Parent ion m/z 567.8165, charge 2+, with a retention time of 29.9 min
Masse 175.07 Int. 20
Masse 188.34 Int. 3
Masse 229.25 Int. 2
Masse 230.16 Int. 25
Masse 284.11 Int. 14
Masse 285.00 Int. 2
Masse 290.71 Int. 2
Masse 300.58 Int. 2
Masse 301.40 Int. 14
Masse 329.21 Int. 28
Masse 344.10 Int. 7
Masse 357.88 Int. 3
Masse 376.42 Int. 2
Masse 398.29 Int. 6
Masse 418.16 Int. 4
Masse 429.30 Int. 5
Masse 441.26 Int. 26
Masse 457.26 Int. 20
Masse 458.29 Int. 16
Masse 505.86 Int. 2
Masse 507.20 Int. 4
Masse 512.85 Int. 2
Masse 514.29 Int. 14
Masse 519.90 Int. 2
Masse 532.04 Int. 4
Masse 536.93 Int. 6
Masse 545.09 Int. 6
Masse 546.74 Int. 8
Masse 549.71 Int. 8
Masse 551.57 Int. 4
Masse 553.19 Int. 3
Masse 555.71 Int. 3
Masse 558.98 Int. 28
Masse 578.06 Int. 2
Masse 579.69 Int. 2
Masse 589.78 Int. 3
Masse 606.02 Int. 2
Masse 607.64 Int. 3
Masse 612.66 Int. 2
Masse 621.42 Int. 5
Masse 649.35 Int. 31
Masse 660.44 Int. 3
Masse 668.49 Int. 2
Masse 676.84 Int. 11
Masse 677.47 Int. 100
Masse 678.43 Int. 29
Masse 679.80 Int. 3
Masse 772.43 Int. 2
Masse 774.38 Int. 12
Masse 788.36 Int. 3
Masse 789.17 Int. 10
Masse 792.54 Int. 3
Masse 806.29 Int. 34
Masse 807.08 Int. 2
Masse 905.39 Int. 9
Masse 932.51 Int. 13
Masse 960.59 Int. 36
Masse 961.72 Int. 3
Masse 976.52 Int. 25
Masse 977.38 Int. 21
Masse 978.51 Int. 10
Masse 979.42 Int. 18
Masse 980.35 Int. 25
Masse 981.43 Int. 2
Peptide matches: {"(+229.16)-VQGYPWR": "high, 99%"}
Chemical formula: C51[13C]4H80N13[15N]O12
Calculated mass: 1133.6185 Da
Explained intensity: 53%
Bond coverage: 6 of 6
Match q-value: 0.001
Order not fixed by the main ion series: none
Interpreted peaks:
y(1)	175.07
y(4)	621.42
y(6)	806.29
b(1)	329.21
b(2)	457.26
b(3)	514.29
b(4)	677.47
b(5)	774.38
b(6)	960.59
y(2)-NH3	344.10
y(3)-NH3	441.26
y(6)-H2O	788.36
a(2)	429.30
a(4)	649.35
a(6)	932.51
p-H2O^2	558.98
b(6)+i	961.72

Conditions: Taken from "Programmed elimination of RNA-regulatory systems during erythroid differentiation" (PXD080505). The study covers Homo sapiens and Mus musculus. Sample details: material: sorted blood reticulocytes; method: TMT multiplexed, SPS-MS3 with FAIMS; fraction: BPRP fraction 10. Cleavage enzyme: trypsin. Fragment ions were generated by CID. Fragment tolerance: 0.5 m/z.